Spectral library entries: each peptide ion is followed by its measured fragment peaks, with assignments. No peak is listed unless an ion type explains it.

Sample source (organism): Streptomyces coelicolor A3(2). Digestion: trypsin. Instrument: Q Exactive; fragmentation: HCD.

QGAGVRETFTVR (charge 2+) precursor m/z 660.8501
101.071 13 a(1)
112.086 11 imm. R-NH3
120.080 26 imm. F
158.091 21 a(2)
168.076 18 b(2)-H2O
169.059 7 b(2)-NH3
173.127 13 internal TV-CO
175.118 100 y(1)
186.086 19 b(2)
201.122 8 internal TV
239.112 6 b(3)-H2O
240.096 18 b(3)-NH3
257.122 10 b(3)
257.158 15 y(2)-NH3
274.184 11 y(2)
296.132 6 b(4)-H2O
297.117 17 b(4)-NH3
358.205 6 y(3)-NH3
368.190 17 y(6)-NH3(2+)
375.232 6 y(3)
396.186 6 b(5)-NH3
515.259 7 b(10)-H2O(2+)
515.754 6 b(10)-NH3(2+)
522.303 10 y(4)
623.346 23 y(5)
651.844 43 p-H2O(2+)
652.339 66 p-NH3(2+)
734.377 6 y(6)-H2O
752.386 22 y(6)
782.372 6 b(8)-NH3
891.460 25 y(7)-NH3
929.444 5 b(9)-NH3
946.471 6 b(9)
990.528 5 y(8)-NH3
1029.516 9 b(10)-H2O
1030.495 10 b(10)-NH3
1118.582 29 y(10)-NH3
1146.583 12 b(11)
1175.597 10 y(11)-NH3
P(correct): 99%

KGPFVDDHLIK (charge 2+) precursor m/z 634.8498
101.107 5 a(1)
110.071 96 imm. H
120.080 14 imm. F
127.086 18 internal GP-CO
129.101 100 y(1)-H2O
130.085 31 y(1)-NH3
147.112 43 y(1)
155.080 20 internal GP
168.111 5 b(2)-H2O
186.122 8 b(2)
217.132 31 internal PF-CO
223.154 11 internal HL-CO
225.097 6 internal DH-CO
242.185 5 y(2)-H2O
245.126 21 internal PF
251.148 21 internal HL
253.091 16 internal DH
260.195 30 y(2)
302.147 16 internal GPF
344.193 6 internal PFV
364.230 6 internal HLI
366.174 14 internal DHL
368.117 19 internal DDH
373.278 9 y(3)
448.713 61 b(8)(2+)
459.220 7 internal PFVD
467.184 8 internal VDDH
481.200 14 internal DDHL
505.254 14 b(9)(2+)
510.336 23 y(4)
542.292 9 y(9)(2+)
574.246 10 internal PFVDD
625.362 12 y(5)
644.336 12 b(6)
711.303 14 internal PFVDDH
741.352 8 b(7)-H2O
759.360 49 b(7)
839.455 18 y(7)
878.406 8 b(8)-H2O
896.417 51 b(8)
981.504 7 a(9)
986.521 14 y(8)
1009.501 18 b(9)
1083.575 6 y(9)
1122.585 9 b(10)
1140.594 18 y(10)
P(correct): 99%

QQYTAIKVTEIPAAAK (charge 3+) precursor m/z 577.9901
101.070 9 a(1)
102.054 4 imm. E
129.101 100 y(1)-H2O
130.085 15 y(1)-NH3
136.075 51 imm. Y
141.101 14 internal PA-CO
147.112 18 y(1)
169.096 27 internal PA
173.091 5 internal TA
200.138 5 y(2)-H2O
218.148 15 y(2)
231.097 7 internal TE
237.121 5 internal YT-CO
239.112 19 b(2)-H2O
240.096 16 b(2)-NH3
240.132 36 internal PAA
242.185 4 internal IK
247.105 17 internal YT-H2O
257.122 4 b(2)
265.116 5 internal YT
289.184 14 y(3)
311.169 16 internal PAAA
360.222 6 y(4)
402.175 4 b(3)-H2O
457.273 60 y(5)
503.223 4 b(4)-H2O
514.304 5 y(10)(2+)
570.357 10 y(6)
574.257 15 b(5)-H2O
687.339 12 b(6)-H2O
699.398 6 y(7)
800.445 15 y(8)
899.514 12 y(9)
P(correct): 99%

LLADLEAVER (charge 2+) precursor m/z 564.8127
102.055 8 imm. E
158.090 6 y(1)-NH3
175.117 45 y(1)
185.127 6 internal LA
199.179 100 a(2)
201.122 19 internal DL-CO
215.138 6 internal LE-CO
227.174 38 b(2)
229.116 15 internal DL
243.132 7 internal LE
300.153 14 internal LAD
457.236 4 y(4)-NH3
474.264 29 y(4)
603.304 19 y(5)
716.388 55 y(6)
831.416 39 y(7)
902.450 86 y(8)
1015.528 7 y(9)
P(correct): 99%

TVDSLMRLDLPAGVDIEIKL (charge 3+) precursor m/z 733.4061
141.101 11 internal PA-CO
169.096 10 internal PA
173.127 100 a(2)
183.112 2 b(2)-H2O
201.122 24 b(2)
203.065 2 internal DS
215.101 2 internal VD
215.137 3 internal IE-CO
226.117 8 internal PAG
229.116 5 internal LD
242.184 7 y(2)-H2O
243.131 4 internal IE
243.166 4 y(2)-NH3
260.195 22 y(2)
272.122 5 internal GVD
298.137 4 b(3)-H2O
316.149 5 b(3)
325.183 4 internal PAGV
343.158 3 internal AGVD
358.158 8 internal DIE
373.278 8 y(3)
440.211 14 internal PAGVD
484.309 2 y(4)-H2O
502.320 2 y(4)
516.255 4 b(9)(2+)
527.808 5 y(10)(2+)
553.295 3 internal PAGVDI
615.401 3 y(5)
730.431 4 y(6)
886.517 6 y(8)
957.554 4 y(9)
1031.511 34 b(9)
1054.606 9 y(10)
1144.596 13 b(10)
P(correct): 99%